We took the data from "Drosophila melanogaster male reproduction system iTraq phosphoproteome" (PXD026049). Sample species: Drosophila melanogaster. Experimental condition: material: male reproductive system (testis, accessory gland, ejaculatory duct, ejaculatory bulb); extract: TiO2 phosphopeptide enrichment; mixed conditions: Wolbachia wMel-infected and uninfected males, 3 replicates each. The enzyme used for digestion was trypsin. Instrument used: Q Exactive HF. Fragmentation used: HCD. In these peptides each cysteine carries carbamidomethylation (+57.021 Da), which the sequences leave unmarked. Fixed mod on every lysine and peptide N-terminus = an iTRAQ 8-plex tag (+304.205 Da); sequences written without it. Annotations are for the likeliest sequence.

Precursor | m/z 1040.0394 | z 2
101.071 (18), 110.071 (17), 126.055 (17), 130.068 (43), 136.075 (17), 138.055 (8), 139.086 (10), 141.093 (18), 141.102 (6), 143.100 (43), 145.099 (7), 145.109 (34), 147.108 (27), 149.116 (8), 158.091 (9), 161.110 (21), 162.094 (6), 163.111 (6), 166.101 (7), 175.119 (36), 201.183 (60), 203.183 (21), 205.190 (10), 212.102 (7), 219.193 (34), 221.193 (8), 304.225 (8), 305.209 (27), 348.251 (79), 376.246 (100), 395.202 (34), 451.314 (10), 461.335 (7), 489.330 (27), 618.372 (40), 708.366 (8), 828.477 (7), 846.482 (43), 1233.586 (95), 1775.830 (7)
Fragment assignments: 376.246: b1, 1233.586: y11, 348.251: a1, 846.482: b5, 618.372: b3, 175.119: y1, 395.202: y3, 305.209: cleaved tag, 489.330: b2, 136.075: Y immonium, 158.091: y1-NH3, 708.366: y6, 828.477: b5-H2O, 212.102: int PN, 461.335: a2
Possible peptides:
1) ALELDPNNAEAIEGYR, probability 90%
PTMs: only the fixed ones
Molecular formula: C83[13C]7H143N24[15N]O31
Theoretical neutral mass: 2078.0587 Da
Source protein: Stress-induced-phosphoprotein 1 (Stip1, Q9VPN5)
Residues: 404-419
Observed mass: 2078.064 Da